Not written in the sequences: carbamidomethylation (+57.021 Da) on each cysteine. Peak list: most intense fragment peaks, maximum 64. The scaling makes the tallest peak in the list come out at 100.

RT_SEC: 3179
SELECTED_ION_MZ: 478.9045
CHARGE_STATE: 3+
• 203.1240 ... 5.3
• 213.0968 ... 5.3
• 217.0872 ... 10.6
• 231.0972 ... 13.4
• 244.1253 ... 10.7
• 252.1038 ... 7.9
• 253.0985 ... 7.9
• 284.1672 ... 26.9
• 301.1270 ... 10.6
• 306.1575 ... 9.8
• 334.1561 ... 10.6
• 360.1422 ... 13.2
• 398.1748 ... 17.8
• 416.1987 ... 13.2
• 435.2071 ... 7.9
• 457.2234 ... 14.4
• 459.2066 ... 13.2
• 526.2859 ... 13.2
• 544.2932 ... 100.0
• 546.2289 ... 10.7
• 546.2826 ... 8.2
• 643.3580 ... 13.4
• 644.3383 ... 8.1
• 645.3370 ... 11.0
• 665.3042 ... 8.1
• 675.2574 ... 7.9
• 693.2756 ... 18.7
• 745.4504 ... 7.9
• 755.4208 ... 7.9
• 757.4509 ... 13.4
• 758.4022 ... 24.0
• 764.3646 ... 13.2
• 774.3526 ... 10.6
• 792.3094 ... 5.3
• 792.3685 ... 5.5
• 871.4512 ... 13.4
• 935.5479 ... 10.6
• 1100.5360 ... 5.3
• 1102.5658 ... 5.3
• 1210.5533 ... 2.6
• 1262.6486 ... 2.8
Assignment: FWTEEVVPYHK
How sure: very strong, 99%
PTMs: none; Chemical formula: C70H95N15O18; Precursor error: -4.4 ppm; Matched intensity: 53%; Bond coverage: 7 of 10; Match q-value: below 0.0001; Neutral mass: 1433.692 Da; Stretches of unproven order: F1-W2, P8-Y9, H10-K11
Peak identities: y4 at 544.2932; y2 at 284.1672; b5 at 693.2756; internal TE at 231.0972; y5 at 643.3580; y7 at 871.4512; internal TEE at 360.1422; internal TEEV at 459.2066; a6 at 764.3646; b4-H2O at 546.2289; b2 at 334.1561; b6-H2O at 774.3526; a2 at 306.1575; b3 at 435.2071; b6 at 792.3685

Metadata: Origin (species): Oncorhynchus mykiss. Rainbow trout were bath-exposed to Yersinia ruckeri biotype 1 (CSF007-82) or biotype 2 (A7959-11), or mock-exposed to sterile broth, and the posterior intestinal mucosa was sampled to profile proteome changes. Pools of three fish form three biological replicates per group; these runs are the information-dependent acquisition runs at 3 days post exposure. Conditions of this sample: material: posterior intestinal mucosa; treatment: Yersinia ruckeri biotype 1 (CSF007-82) bath exposure; time: 3 days post exposure; extract: FASP tryptic digest. Digestion: trypsin. Instrument = TripleTOF 5600.